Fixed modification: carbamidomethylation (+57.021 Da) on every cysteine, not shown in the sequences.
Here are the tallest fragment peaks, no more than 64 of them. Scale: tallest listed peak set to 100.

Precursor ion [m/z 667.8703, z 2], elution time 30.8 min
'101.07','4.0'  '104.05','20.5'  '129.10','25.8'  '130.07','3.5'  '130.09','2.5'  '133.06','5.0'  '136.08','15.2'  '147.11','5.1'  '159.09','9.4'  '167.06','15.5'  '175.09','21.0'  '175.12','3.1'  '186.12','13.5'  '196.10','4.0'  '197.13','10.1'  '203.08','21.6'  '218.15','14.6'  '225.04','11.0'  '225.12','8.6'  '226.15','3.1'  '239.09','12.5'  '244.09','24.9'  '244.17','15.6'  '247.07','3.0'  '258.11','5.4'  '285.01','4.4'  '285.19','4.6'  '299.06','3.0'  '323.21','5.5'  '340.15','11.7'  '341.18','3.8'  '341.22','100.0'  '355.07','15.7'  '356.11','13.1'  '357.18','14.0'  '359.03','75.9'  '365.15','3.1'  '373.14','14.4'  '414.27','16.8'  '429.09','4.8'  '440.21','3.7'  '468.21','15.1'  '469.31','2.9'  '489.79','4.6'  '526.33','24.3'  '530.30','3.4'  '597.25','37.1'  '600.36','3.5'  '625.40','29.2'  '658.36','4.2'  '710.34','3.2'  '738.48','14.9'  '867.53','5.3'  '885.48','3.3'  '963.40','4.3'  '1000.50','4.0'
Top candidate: (-17.03)-QIDQEIVGKPPK
Est. probability: 0.99
Also possible: -
Modified residues: cyclisation to pyroglutamate on the N-terminus; Formula: C60H99N15O19; Mass error: +1.4 ppm; Explained intensity: 50%; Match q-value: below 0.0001; Taxon: Caulobacter vibrioides; Neutral mass: 1333.726 Da; Order taken from the database: Q1-I2
Marked peaks: 341.22 -> y(3)+ | 597.25 -> b(5)+ | 625.40 -> y(6)+ | 129.10 -> y(1)-H2O+ | 526.33 -> y(5)+ | 244.17 -> y(2)+ | 468.21 -> b(4)+ | 738.48 -> y(7)+ | 373.14 -> int. DQE | 357.18 -> int. IDQ | 340.15 -> b(3)+ | 197.13 -> a(2)+ | 225.12 -> b(2)+ | 323.21 -> y(3)-H2O+ | 867.53 -> y(8)+ | 147.11 -> y(1)+ | 489.79 -> y(9)-NH3++ | 285.19 -> int. VGK | 101.07 -> immonium Q | 440.21 -> a(4)+ | 710.34 -> b(6)+ | 226.15 -> y(2)-H2O+ | 469.31 -> y(4)+ | 130.09 -> y(1)-NH3+

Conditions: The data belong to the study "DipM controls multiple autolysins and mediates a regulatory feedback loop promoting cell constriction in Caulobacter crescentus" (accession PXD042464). Sample: Caulobacter vibrioides. Sample details: strain: NA1000 derivative; material: cells; extract: anti-FLAG co-immunoprecipitation after formaldehyde crosslinking. Proteolytic enzyme: trypsin. Fragmentation: HCD; instrument: Q Exactive Plus.